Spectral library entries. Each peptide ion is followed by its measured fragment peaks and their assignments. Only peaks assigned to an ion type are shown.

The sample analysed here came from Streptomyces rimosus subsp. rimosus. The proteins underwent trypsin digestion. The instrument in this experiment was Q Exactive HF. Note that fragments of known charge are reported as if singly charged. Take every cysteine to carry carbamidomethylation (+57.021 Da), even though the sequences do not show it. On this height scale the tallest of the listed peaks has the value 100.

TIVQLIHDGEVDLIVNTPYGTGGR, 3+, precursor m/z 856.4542
187.145 21 a2
201.124 7 internal EV-CO
214.119 3 internal VN
215.105 4 internal VD
215.140 20 b2
216.099 6 internal NT
228.135 4 internal VQ
229.119 4 internal EV
289.163 3 y3
314.208 5 b3
315.168 4 internal VNT
442.269 4 b4
447.232 9 y5
555.353 6 b5
610.296 8 y6
690.320 5 y7-NH3
707.349 80 y7
790.386 8 y8-H2O
805.497 4 b7
808.396 21 y8
904.429 11 y9-H2O
905.418 22 y9-NH3
920.523 5 b8
922.440 61 y9
1003.496 8 y10-H2O
1004.486 18 y10-NH3
1021.509 59 y10
1134.594 14 y11
1205.654 13 b11
1320.683 100 b12
1433.766 42 b13
1546.850 13 b14
Reliability: 0.99

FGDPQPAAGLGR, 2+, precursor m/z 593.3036
84.045 6 imm(Q-NH3)
86.097 17 imm(L/I)
101.072 13 imm(Q)
120.081 40 imm(F)
129.066 4 internal AG
158.093 4 y1-NH3
175.120 8 y1
198.125 7 internal PQ-CO
200.103 2 internal AAG
205.098 4 b2
213.087 3 internal DP
226.119 33 internal PQ
242.150 4 internal AGL
313.188 2 internal AAGL
320.125 8 b3
402.246 5 y4
473.285 4 y5
545.238 3 b5
641.375 100 y7
752.407 5 y8-NH3
769.433 5 y8
849.462 5 y9-NH3
866.487 22 y9
Reliability: 0.99

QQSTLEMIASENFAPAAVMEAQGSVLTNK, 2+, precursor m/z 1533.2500
240.099 4 b2-NH3
257.125 5 b2
261.156 6 y2
362.204 10 y3
427.196 4 b4-H2O
428.178 7 b4-NH3
475.288 12 y4
540.280 3 b5-H2O
541.264 11 b5-NH3
574.358 5 y5
599.286 4 internal PAAVME
661.393 5 y6
669.323 7 b6-H2O
670.308 33 b6-NH3
687.336 8 b6
718.411 21 y7
800.364 8 b7-H2O
801.347 16 b7-NH3
818.372 8 b7
829.446 6 y8-NH3
846.474 11 y8
913.447 5 b8-H2O
914.434 11 b8-NH3
917.508 18 y9
931.453 7 b8
984.485 3 b9-H2O
985.472 7 b9-NH3
1002.491 5 b9
1023.496 7 y20-H2O++
1046.550 11 y10
1177.590 24 y11
1200.557 4 b11-H2O
1276.659 13 y12
1347.696 11 y13
1462.658 9 b13-NH3
1497.767 12 y15-H2O
1515.783 100 y15
1550.720 4 b14
1568.803 4 y16-H2O
1586.823 30 y16
1733.889 13 y17
1847.933 18 y18
1976.986 5 y19
2064.022 13 y20
2135.052 31 y21
2248.129 10 y22
Reliability: 0.99